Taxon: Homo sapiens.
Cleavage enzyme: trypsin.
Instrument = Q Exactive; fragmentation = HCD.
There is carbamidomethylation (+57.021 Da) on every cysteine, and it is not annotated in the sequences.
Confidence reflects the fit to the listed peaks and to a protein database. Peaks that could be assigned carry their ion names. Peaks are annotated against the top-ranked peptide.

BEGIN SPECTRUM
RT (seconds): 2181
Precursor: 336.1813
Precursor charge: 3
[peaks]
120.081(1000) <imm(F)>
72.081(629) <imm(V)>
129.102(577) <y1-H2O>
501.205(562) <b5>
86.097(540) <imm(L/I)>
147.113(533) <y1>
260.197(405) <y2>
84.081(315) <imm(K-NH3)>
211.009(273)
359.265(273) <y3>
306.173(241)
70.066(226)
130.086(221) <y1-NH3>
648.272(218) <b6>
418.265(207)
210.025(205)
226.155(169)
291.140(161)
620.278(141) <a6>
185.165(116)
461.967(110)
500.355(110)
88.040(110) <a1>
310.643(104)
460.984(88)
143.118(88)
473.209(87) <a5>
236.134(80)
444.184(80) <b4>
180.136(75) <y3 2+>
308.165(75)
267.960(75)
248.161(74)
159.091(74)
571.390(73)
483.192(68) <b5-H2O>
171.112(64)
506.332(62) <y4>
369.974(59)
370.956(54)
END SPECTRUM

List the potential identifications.
DRDGGFVLK
Probability: 0.99

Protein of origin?
Obscurin-like protein 1 (OBSL1, O75147), residues 297 to 305.

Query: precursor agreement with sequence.
We calculate m/z 336.1821, so the error is -2.3 ppm.

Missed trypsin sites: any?
1 missed, following R2.